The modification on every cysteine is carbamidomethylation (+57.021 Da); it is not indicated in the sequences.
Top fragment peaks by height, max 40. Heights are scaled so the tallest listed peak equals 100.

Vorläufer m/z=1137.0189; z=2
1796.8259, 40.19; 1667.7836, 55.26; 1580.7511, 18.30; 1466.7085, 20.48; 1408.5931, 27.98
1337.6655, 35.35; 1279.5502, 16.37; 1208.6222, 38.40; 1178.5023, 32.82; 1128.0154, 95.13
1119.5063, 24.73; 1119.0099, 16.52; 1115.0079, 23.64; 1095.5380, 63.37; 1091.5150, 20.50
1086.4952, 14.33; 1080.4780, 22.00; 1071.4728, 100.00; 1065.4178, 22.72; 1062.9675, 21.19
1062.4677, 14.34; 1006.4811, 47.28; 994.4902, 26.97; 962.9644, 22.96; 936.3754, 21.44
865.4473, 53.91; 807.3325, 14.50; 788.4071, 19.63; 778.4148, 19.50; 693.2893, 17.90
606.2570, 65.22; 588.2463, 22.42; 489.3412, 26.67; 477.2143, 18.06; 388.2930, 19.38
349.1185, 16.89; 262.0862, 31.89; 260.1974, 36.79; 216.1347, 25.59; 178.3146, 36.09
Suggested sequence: TCSKESNEELTESCETKKL, probability 0.99
Mods: only the fixed ones; Elemental formula: C90H153N25O39S2; Precursor mass error: +1.5 ppm; Share of listed intensity explained: 87%; Bond coverage: 17 of 18; Measured neutral mass: 2272.023 Da; Peptide ends: one end was not made by the enzyme
Ion assignments:
1796.8259, 40.19 (y(15)); 1667.7836, 55.26 (y(14)); 1580.7511, 18.30 (y(13)); 1466.7085, 20.48 (y(12)); 1408.5931, 27.98 (b(12))
1337.6655, 35.35 (y(11)); 1279.5502, 16.37 (b(11)); 1208.6222, 38.40 (y(10)); 1178.5023, 32.82 (b(10)); 1128.0154, 95.13 (precursor-H2O++)
1119.5063, 24.73 (unassigned); 1119.0099, 16.52 (unassigned); 1115.0079, 23.64 (unassigned); 1095.5380, 63.37 (y(9)); 1091.5150, 20.50 (unassigned)
1086.4952, 14.33 (y(18)++); 1080.4780, 22.00 (unassigned); 1071.4728, 100.00 (b(18)++); 1065.4178, 22.72 (b(9)); 1062.9675, 21.19 (b(18)-NH3++)
1062.4677, 14.34 (b(18)-H2O++); 1006.4811, 47.28 (y(17)++); 994.4902, 26.97 (y(8)); 962.9644, 22.96 (y(16)++); 936.3754, 21.44 (b(8))
865.4473, 53.91 (y(7)); 807.3325, 14.50 (b(7)); 788.4071, 19.63 (unassigned); 778.4148, 19.50 (y(6)); 693.2893, 17.90 (b(6))
606.2570, 65.22 (b(5)); 588.2463, 22.42 (b(5)-H2O); 489.3412, 26.67 (y(4)); 477.2143, 18.06 (b(4)); 388.2930, 19.38 (y(3))
349.1185, 16.89 (b(3)); 262.0862, 31.89 (b(2)); 260.1974, 36.79 (y(2)); 216.1347, 25.59 (SK internal); 178.3146, 36.09 (unassigned)

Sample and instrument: The sample originates from Homo sapiens. Sample details: method: Orbitrap Fusion Lumos, chymotrypsin digest, EThcD. Digestion was done with chymotrypsin. Fragmentation type: HCD.